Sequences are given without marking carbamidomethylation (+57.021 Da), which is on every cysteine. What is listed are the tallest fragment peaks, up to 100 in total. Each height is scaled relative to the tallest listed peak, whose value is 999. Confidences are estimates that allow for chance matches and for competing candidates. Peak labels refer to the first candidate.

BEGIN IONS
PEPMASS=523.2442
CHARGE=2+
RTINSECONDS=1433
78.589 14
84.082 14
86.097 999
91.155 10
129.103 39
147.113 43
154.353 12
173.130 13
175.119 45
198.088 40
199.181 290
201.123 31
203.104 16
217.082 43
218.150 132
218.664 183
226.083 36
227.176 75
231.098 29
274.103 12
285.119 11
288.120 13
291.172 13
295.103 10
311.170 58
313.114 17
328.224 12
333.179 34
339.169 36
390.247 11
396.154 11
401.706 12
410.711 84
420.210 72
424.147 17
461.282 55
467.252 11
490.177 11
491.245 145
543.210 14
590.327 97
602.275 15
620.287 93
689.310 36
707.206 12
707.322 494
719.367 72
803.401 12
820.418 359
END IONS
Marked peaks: immonium K-NH3 84.082 | immonium L/I 86.097 | y1-H2O 129.103 | y1 147.113 | a3 198.088 | y2-NH3 201.123 | int(SE) 217.082 | y2 218.150 | b3 226.083 | int(ASD) 274.103 | int(SEA) 288.120 | a4 311.170 | y3 333.179 | b4 339.169 | y8-H2O^2 401.706 | y8^2 410.711 | y4 420.210 | y5 491.245 | y6-H2O 602.275 | y6 620.287 | y7-H2O 689.310 | y7 707.322 | y8 820.418
Plausible peptides: {"D[Dehydrated]GAISEASDAK": "strong"}
Formula: C42H68N12O19
Calculated monoisotopic mass: 1044.4724 Da
Explained intensity: 73%
From protein: ATP synthase subunit alpha, mitochondrial (blw, P35381)
Residues: 528-538
Precursor neutral mass: 1044.474 Da
Residues the ladder does not order: D1-A3

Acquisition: The analysed material came from Drosophila melanogaster. Recorded for this sample: material: flight muscle. The protease used was trypsin. MS2 spectra: HCD, acquired on Q Exactive HF.